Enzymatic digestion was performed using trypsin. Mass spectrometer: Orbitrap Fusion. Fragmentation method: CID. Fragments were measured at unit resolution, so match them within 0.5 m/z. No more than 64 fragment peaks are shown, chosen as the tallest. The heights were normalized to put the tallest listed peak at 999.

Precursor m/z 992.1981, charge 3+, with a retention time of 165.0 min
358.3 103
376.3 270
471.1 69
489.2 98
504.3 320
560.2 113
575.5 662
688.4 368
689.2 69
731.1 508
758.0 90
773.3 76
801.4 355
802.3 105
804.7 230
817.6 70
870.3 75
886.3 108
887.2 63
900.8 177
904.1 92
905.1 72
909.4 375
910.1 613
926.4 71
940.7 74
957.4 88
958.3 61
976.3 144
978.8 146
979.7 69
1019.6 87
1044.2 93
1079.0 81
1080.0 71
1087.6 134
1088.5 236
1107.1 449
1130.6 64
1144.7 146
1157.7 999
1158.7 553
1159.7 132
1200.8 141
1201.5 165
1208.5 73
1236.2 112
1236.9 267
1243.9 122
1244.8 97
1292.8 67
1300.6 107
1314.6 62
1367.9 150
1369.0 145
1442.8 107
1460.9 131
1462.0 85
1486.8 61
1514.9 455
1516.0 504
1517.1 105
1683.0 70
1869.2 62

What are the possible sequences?
(ac)-MDSLAQISLRPLFPASVSDSEIAQK(tmt) (near certain)

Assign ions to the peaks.
1157.7  b10+
575.5  y3+
1158.7  b10+ iso1
731.1  y12++
1516.0  b13+ iso1
1514.9  b13+
909.4  y15++
688.4  b6+ or y4+
801.4  b7+
504.3  y2+
376.3  y1+ or b3+
804.7  y13++
900.8  y15-H2O++
1367.9  b12+
978.8  b18++ or y16-H2O++
1369.0  b12+ iso1
1200.8  b22++
1087.6  y18++
1460.9  y12+
1243.9  y21++
560.2  b5+
1236.2  b23++
1300.6  y22++ or b24++
802.3  b7+ iso1
358.3  b3-H2O+ or y1-H2O+
489.2  b4+
1044.2  y17++
758.0  b13++
1019.6  y7+
1462.0  y12+ iso1
1208.5  y20++
1683.0  b15+
817.6  y5+
1292.8  y10+
1869.2  b17+

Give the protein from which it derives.
S-adenosyl-L-methionine-dependent methyltransferase (PAPYR_6215, A0ABQ8UK66), residues 1 to 25.

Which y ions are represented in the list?
y2, y3, y5, y7, y10, y12, y13, y15, y17, y18, y20 and y21.